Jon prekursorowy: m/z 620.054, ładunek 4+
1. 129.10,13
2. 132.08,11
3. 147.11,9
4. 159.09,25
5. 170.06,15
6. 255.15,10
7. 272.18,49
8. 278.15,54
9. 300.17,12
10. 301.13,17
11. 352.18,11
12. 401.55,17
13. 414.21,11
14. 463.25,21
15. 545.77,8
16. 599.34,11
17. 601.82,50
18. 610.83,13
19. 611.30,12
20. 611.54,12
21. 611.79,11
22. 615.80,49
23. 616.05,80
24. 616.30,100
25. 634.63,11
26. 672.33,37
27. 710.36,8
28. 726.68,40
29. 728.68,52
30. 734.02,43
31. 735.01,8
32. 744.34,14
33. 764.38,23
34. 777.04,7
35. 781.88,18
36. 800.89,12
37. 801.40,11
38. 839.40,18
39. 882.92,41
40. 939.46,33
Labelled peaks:
| m/z | ion |
|---|---|
| 147.11 | y1 +K |
| 278.15 | y2 +M |
| 352.18 | y6²⁺ |
| 601.82 | y10²⁺ |
| 401.55 | y10³⁺ |
| 781.88 | y14²⁺ |
| 839.40 | y15²⁺ +D |
| 882.92 | y16²⁺ +S |
| 939.46 | y17²⁺ +L |
| 672.33 | y18³⁺ +H |
| 726.68 | y19³⁺ +Y |
| 764.38 | y20³⁺ +I |
| 300.17 | b2 +WI |
| 611.30 | b16³⁺ |
| 734.02 | b19³⁺ +RPD |
| 129.10 | y1-H2O |
| 272.18 | a2 |
| 615.80 | p-NH3⁴⁺ |
| 301.13 | int YH |
| 414.21 | int IYH |
| 159.09 | Imm-W |
| 616.05 | p-NH3⁴⁺+i |
| 616.30 | p-NH3⁴⁺+2i |
Proposed peptide: WIYHLSDGSTDLRTEGRPDMK
Posterior probability: 99%
Chemical formula: C107H165N31O35S | Share of listed intensity explained: 77% | Bond coverage: 12 of 20 | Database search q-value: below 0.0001 | Order not shown by the fragments: G8-D11, L12-E15, R17-D19

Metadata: Protease: trypsin. The spectra come from Orbitrap Fusion Lumos, and fragmentation was by HCD.